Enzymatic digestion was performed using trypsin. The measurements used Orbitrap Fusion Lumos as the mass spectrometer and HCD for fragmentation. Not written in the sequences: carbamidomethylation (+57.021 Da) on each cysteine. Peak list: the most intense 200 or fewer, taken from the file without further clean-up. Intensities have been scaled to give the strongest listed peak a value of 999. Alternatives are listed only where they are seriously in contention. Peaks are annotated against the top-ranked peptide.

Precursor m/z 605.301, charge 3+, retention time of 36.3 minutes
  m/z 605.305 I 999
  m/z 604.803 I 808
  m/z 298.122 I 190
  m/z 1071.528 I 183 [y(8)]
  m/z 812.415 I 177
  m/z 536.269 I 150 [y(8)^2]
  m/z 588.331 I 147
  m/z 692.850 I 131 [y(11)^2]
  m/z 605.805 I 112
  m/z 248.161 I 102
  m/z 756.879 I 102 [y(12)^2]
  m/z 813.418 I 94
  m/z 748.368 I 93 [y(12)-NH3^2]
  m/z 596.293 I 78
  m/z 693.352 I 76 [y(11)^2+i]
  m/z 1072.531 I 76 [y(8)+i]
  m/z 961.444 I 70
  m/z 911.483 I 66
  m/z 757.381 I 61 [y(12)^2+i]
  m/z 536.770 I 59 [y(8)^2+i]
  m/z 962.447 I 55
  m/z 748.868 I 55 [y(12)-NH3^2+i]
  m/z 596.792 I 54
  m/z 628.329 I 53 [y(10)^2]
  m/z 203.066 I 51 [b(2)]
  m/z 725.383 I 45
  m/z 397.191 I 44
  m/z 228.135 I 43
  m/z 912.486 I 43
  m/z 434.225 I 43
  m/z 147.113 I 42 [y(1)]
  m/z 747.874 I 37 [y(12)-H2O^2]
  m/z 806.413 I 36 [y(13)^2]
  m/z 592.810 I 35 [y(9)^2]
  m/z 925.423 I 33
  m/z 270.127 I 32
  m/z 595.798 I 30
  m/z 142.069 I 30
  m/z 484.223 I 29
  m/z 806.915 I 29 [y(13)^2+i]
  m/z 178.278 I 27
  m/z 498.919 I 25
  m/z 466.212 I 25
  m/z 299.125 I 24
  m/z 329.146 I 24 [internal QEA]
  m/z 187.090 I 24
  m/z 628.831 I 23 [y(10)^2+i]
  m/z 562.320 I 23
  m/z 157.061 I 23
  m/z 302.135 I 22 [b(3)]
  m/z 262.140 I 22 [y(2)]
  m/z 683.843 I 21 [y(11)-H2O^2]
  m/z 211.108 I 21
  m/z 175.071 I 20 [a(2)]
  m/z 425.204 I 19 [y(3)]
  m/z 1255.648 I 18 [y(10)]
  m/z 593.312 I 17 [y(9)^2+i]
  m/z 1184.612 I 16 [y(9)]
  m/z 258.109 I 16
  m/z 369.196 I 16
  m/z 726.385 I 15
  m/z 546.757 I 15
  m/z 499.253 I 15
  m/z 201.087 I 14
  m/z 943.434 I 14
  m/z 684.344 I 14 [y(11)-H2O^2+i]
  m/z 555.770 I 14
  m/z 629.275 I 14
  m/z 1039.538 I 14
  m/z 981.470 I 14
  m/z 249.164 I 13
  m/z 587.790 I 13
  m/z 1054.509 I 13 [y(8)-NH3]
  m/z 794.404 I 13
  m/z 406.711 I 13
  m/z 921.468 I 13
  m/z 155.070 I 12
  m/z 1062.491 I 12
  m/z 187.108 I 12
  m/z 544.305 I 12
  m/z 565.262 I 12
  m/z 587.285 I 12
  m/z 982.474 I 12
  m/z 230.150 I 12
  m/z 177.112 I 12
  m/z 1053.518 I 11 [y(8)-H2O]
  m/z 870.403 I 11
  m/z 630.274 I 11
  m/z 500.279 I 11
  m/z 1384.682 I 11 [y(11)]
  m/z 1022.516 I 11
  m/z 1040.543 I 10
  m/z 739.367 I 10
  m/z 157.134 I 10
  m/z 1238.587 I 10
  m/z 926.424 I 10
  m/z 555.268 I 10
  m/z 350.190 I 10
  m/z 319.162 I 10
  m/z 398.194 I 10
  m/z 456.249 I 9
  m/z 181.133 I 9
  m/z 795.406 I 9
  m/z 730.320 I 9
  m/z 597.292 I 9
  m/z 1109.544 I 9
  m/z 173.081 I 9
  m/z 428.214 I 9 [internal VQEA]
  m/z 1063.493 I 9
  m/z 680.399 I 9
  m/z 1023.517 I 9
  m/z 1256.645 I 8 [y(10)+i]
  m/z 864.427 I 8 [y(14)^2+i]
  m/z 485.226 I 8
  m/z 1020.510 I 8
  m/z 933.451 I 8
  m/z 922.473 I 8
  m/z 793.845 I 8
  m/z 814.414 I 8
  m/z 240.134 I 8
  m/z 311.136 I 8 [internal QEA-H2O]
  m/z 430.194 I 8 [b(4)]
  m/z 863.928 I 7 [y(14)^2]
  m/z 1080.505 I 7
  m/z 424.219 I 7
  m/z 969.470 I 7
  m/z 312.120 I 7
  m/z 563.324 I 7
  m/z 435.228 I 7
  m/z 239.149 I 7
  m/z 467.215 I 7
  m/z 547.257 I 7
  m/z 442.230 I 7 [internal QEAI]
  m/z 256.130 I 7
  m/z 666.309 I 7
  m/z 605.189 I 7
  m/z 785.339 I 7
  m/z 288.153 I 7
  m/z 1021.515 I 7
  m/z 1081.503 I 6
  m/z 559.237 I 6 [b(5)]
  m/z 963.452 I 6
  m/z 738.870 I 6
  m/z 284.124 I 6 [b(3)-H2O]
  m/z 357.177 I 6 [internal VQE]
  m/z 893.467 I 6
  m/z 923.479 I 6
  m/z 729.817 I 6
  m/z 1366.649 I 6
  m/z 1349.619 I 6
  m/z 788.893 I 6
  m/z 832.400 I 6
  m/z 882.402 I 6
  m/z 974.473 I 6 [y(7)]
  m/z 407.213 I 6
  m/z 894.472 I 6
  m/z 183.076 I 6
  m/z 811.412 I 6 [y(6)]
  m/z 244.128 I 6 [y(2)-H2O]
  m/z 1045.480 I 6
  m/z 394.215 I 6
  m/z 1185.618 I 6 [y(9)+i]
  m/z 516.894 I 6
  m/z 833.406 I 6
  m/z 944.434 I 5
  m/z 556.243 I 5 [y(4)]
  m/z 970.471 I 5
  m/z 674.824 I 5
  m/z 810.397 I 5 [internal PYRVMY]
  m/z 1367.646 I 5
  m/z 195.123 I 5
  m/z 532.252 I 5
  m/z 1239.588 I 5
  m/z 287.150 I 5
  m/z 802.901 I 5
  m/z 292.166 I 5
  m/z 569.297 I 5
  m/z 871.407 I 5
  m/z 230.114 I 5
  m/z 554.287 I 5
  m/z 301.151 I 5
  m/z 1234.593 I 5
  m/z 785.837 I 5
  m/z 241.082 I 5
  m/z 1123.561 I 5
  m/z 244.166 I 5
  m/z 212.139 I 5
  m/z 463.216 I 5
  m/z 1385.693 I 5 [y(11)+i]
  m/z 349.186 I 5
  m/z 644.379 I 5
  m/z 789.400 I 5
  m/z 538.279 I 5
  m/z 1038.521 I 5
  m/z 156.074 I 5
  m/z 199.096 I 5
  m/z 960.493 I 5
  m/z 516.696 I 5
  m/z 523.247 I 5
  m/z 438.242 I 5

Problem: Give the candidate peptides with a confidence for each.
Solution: SDVQEAIPYRVMYDK
Estimated confidence: near certain, 99%

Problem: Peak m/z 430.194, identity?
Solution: The m/z 430.194 peak is b(4), meaning the first 4 residues (SDVQ), charge 1+.

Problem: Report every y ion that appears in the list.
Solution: y1, y2, y3, y4, y6, y7, y8, y9, y10, y11, y12, y13 and y14.

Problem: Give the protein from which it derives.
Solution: NEDD4-binding protein 2 (N4BP2, Q86UW6, Homo sapiens), residues 1060 to 1074.